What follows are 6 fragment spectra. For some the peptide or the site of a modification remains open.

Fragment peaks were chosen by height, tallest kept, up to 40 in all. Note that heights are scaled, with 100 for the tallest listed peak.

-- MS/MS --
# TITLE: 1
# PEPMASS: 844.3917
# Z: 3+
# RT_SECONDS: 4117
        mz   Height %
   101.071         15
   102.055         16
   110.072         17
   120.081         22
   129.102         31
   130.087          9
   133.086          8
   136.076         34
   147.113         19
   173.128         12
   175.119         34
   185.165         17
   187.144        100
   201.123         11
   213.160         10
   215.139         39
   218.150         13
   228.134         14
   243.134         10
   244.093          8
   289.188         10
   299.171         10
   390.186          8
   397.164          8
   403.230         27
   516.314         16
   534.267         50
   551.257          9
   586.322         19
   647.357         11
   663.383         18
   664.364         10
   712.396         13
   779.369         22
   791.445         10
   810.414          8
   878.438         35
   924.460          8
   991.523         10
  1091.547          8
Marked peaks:
a2	187.144
y4	534.267
b2	215.139
y1	175.119
imm(Y)	136.076
imm(F)	120.081
imm(H)	110.072
imm(E)	102.055
internal TV-CO	173.128
internal TV	201.123
y5	647.357
y7	924.460
internal VC(cam)H	397.164
y6	810.414
internal EN	244.093
Proposed peptides:
#1 TIMTVC(cam)HVYDKEENYIPFDR isolated at M+1 [more likely than not]
#2 TIMTVC(cam)HVYDKEEN(deam)YIPFDR [less likely]
The 1 Da shift has two readings: isotope or deamidation.
Neutral mass: 2530.153 Da (M+1 peak)

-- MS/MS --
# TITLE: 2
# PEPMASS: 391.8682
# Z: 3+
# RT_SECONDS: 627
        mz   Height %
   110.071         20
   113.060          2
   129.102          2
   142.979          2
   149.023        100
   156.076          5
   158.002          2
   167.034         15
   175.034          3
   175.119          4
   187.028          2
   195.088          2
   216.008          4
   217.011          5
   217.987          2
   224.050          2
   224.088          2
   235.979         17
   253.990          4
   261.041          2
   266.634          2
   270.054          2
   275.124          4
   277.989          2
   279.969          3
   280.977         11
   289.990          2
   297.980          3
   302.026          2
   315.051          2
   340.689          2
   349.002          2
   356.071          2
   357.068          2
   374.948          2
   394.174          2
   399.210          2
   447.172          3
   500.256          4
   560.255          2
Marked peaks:
imm(H)	110.071
y4	500.256
y1	175.119
b4	447.172
b4++	224.088
b5	560.255
y3	399.210
b2	195.088
Proposed peptides:
#1 HGHDLITHSR isolated at M+1 [more likely than not]
Neutral mass: 1172.583 Da (M+1 peak)

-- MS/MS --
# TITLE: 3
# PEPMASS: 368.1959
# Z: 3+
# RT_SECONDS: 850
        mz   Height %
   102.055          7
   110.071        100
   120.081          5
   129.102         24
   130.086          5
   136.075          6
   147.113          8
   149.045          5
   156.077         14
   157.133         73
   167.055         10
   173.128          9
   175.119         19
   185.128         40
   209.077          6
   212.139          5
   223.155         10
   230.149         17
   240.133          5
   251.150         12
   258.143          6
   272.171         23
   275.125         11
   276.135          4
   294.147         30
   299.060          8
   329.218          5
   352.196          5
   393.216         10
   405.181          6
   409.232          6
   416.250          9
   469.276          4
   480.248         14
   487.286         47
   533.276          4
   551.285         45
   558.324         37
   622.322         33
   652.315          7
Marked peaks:
imm(H)	110.071
y2	272.171
y1	175.119
b2	251.150
a2	223.155
imm(E)	102.055
y5	652.315
y3	409.232
b3	352.196
Proposed peptides:
#1 HLTVNEHPR [more likely than not]
Neutral mass: 1101.566 Da

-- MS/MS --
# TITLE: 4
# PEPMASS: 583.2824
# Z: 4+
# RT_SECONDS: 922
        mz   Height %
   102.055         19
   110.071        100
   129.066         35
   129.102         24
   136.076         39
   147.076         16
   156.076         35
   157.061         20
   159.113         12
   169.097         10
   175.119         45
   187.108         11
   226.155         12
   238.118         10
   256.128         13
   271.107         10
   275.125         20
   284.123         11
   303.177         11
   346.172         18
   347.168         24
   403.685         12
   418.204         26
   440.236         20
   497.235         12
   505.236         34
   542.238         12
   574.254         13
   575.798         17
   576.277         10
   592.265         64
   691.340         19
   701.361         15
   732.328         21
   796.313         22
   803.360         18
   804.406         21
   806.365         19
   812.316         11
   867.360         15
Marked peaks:
imm(H)	110.071
y1	175.119
imm(Y)	136.076
y3	440.236
y7	806.365
imm(E)	102.055
y6	691.340
y6++	346.172
internal TGP	256.128
a2	159.113
y10++	542.238
y7++	403.685
b2	187.108
y2	303.177
b2-H2O	169.097
internal TGP-H2O	238.118
Proposed peptides:
#1 VSETGPKPVHNTGGYN(deam)GGHHQR [highly likely]
Neutral mass: 2329.100 Da

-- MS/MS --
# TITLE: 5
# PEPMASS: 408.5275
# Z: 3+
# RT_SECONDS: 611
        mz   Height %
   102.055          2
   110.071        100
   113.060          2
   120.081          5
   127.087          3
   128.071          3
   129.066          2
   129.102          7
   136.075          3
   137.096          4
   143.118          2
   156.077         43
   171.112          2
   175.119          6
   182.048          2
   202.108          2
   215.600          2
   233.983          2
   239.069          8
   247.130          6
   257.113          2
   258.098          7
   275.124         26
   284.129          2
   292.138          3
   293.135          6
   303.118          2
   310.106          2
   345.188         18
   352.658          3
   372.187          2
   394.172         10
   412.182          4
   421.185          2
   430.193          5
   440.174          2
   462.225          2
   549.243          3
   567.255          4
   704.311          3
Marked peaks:
imm(H)	110.071
b2	275.124
b3-H2O	394.172
a2	247.130
y1	175.119
imm(F)	120.081
b3	412.182
b4	549.243
b2-H2O	257.113
Proposed peptides:
#1 HHHHHQFSR isolated at M+1 [highly likely]
Neutral mass: 1222.561 Da (M+1 peak)

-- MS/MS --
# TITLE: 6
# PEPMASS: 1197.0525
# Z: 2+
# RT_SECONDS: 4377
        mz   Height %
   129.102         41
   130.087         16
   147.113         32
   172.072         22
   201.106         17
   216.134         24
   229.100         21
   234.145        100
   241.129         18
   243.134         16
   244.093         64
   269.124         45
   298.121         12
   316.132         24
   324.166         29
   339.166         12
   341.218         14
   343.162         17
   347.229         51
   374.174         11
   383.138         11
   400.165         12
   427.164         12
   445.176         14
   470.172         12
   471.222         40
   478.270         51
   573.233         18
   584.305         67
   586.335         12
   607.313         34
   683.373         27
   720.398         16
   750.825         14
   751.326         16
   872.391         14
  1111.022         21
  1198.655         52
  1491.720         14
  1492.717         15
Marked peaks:
y2	234.145
y4	478.270
y3	347.229
b3	269.124
y1-H2O	129.102
y5	607.313
y1	147.113
y2-H2O	216.134
internal PMS	316.132
b2	172.072
internal PM	229.100
a3	241.129
internal PMSEQ	573.233
internal PM-CO	201.106
y1-NH3	130.087
internal EI	243.134
y6	720.398
y12 13C	1492.717
internal PMSE	445.176
y12	1491.720
b5-NH3	470.172
internal PMS-H2O	298.121
b4	400.165
internal IEM	374.174
b4-NH3	383.138
Proposed peptides:
#1 GNPMSEQGVHEFQTEIEMLSK isolated at M+2 [highly likely]
#2 GNPMSEQ(deam)GVHEFQTEIEMLSK isolated at M+1 [less likely]
The 1 Da shift has two readings: isotope or deamidation.
Neutral mass: 2392.090 Da (M+2 peak)

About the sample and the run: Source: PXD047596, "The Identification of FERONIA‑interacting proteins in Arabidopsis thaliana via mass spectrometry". Species: Arabidopsis thaliana. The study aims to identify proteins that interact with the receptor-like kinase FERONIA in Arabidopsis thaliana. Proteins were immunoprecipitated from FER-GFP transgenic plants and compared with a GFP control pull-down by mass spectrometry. Digested with trypsin. Tandem mass spectra were obtained on Q Exactive HF-X by means of HCD fragmentation.